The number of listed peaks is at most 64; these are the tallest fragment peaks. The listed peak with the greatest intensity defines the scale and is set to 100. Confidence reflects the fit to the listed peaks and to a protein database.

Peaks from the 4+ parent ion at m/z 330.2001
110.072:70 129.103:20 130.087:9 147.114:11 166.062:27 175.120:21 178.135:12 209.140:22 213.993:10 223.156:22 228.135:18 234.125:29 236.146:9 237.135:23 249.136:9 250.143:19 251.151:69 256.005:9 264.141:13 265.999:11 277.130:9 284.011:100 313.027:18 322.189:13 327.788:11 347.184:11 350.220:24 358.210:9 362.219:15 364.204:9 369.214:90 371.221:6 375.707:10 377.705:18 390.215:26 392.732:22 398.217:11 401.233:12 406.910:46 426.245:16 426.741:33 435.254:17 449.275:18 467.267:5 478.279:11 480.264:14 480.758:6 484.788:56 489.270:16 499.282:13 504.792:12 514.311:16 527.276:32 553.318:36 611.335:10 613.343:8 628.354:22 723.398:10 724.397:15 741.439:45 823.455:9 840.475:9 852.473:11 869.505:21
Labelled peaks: 110.07 [immonium H]; 129.10 [y1-H2O]; 130.09 [y1-NH3]; 147.11 [y1]; 209.14 [HV-CO internal]; 223.16 [LH-CO internal]; 228.14 [VQ internal]; 237.14 [HV internal]; 251.15 [LH internal]; 350.22 [b3]; 358.21 [y3]; 369.21 [y9 3+]; 371.22 [y6 2+]; 406.91 [y10 3+]; 426.74 [y7-NH3 2+]; 435.25 [y7 2+]; 478.28 [LHVQ internal]; 484.79 [y8 2+]; 514.31 [y4]; 553.32 [y9 2+]; 611.34 [y5-NH3]; 628.35 [y5]; 741.44 [y6]; 852.47 [y7-NH3]; 869.51 [y7]
Peptide call: VLHVQLNRPNK (0.99)
Monoisotopic mass: 1316.7677 Da | Cleavages seen: 9 of 10 | From protein: Delta(3,5)-Delta(2,4)-dienoyl-CoA isomerase, mitochondrial (ECH1, Q13011) | Position in protein: 67-77 | Observed mass: 1316.771 Da | Residues whose order the peaks leave open: P9-N10

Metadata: Origin (species): Homo sapiens. Fragmentation was done with HCD.